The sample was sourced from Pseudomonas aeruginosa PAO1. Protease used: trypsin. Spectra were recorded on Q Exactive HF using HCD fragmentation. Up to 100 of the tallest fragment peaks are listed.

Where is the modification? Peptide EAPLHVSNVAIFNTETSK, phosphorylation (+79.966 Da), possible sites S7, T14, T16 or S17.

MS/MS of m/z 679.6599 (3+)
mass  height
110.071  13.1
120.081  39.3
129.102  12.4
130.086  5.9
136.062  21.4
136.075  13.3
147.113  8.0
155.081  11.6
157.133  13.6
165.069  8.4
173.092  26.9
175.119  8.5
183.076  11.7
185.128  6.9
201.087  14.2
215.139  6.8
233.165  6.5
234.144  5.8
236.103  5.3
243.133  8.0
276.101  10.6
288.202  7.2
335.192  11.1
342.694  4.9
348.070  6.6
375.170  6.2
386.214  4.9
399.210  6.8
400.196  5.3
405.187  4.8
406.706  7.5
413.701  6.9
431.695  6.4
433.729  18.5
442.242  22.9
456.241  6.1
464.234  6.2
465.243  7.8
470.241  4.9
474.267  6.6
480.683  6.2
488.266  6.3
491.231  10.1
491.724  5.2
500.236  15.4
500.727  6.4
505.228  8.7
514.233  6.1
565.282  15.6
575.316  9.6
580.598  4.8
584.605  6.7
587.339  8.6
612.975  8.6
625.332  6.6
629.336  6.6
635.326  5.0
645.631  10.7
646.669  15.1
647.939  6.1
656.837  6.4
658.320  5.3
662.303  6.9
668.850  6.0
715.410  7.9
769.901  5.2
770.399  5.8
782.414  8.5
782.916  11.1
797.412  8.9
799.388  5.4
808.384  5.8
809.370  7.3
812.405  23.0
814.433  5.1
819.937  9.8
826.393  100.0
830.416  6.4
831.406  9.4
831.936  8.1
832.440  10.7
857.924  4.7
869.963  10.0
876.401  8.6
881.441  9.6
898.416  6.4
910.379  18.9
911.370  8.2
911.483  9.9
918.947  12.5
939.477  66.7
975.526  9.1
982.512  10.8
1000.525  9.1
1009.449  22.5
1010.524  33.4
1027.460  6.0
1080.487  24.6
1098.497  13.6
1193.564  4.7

The assignment to S7 agrees with y5 at 565.282, y7 at 826.393 and y8 at 939.477, while the assignment to T14 does not. y5 at 565.282, y7 at 826.393 and y8 at 939.477: consistent with S7, not with T16. The fragment evidence, y5 at 565.282, y7 at 826.393 and y8 at 939.477, agrees with S7 but not with S17. The peptide is EAPLHVS[+79.9663]NVAIFNTETSK; the site is S7.

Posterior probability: 0.99
Peak identities:
826.393	y7
939.477	y8
120.081	imm F
173.092	a2
1080.487	b10-H2O
1009.449	b9-H2O
910.379	b8-H2O
565.282	y5
201.087	b2
1098.497	b10
157.133	int. AI-CO
110.071	imm H
918.947	y16^2+
129.102	y1-H2O
183.076	b2-H2O
335.192	y3
869.963	y16-H3PO4^2+
1000.525	b10-H3PO4
505.228	b9-H2O^2+
911.370	b8-NH3
147.113	y1
465.243	b9-H3PO4^2+
809.370	y7-NH3
413.701	y7^2+
185.128	int. AI
662.303	y6-NH3
629.336	b6-H2O
830.416	b8-H3PO4
464.234	y4
514.233	b9^2+
1027.460	b9
130.086	y1-NH3
808.384	y7-H2O
234.144	y2
470.241	y8^2+
405.187	y7-NH3^2+
1193.564	b11-H2O